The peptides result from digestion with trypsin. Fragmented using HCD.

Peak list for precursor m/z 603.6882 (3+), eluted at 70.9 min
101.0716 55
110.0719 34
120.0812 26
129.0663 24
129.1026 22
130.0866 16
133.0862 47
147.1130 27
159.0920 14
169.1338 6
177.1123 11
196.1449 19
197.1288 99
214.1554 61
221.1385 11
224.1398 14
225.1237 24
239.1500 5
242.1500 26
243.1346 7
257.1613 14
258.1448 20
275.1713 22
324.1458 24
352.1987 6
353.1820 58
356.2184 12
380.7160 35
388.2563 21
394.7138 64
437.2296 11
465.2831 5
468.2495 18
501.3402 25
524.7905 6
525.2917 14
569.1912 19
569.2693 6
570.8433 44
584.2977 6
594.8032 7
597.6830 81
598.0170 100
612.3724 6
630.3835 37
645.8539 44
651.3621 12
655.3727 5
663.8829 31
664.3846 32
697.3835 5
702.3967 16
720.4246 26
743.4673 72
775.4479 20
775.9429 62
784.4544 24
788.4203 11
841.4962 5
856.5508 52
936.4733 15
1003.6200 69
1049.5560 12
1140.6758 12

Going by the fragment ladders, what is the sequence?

The neutral mass is 1808.043 Da for the 3+ precursor at m/z 603.6882.

y series read C-terminus first; origin at water plus a proton (19.018):
y1 147.1130: +128.0952 = K
y2 275.1713: +128.0583 = Q
y3 388.2563: +113.0850 = L/I
y4 501.3402: +113.0839 = L/I
y5 630.3835: +129.0433 = E
y6 743.4673: +113.0838 = L/I
y7 856.5508: +113.0835 = L/I
y8 1003.6200: +147.0692 = F
y9 1140.6758: +137.0558 = H
Difference between MH+ and the last y ion: 668.37 = unidentified residues

That gives [668.37 Da]HFLLELLQK; these steps do not settle the rest. Any L could be I.

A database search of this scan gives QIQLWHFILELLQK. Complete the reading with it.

668.37 Da is QIQLW, whose residues add up to 668.365.
Peptide mass: 1808.035 Da (calculated).

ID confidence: very high
Interpreted peaks: 147.1130 y1, 275.1713 y2, 388.2563 y3, 501.3402 y4, 630.3835 y5, 743.4673 y6, 856.5508 y7, 1003.6200 y8, 1140.6758 y9, 570.8433 y9²⁺, 663.8829 y10²⁺, 720.4246 y11²⁺, 784.4544 y12²⁺, 242.1500 b2, 129.1026 y1-H2O, 130.0866 y1-NH3, 257.1613 y2-H2O, 258.1448 y2-NH3, 612.3724 y5-H2O, 655.3727 y10-NH3²⁺, 775.4479 y12-H2O²⁺, 775.9429 y12-NH3²⁺, 224.1398 b2-H2O, 225.1237 b2-NH3, 352.1987 b3-H2O, 353.1820 b3-NH3, 465.2831 b4-H2O, 651.3621 b5-H2O, 788.4203 b6-H2O, 394.7138 b6-H2O²⁺, 936.4733 b7-NH3, 468.2495 b7-H2O²⁺, 1049.5560 b8-NH3, 524.7905 b8-H2O²⁺, 645.8539 b10-H2O²⁺, 702.3967 b11-H2O²⁺, 101.0716 a1, 214.1554 a2, 597.6830 precursor-H2O³⁺, 598.0170 precursor-NH3³⁺, 243.1346 int(LE), 324.1458 int(WH), 356.2184 int(ILE), 437.2296 int(LWH), 584.2977 int(LWHF), 110.0719 imm H, 120.0812 imm F, 159.0920 imm W, 664.3846 y10²⁺ iso1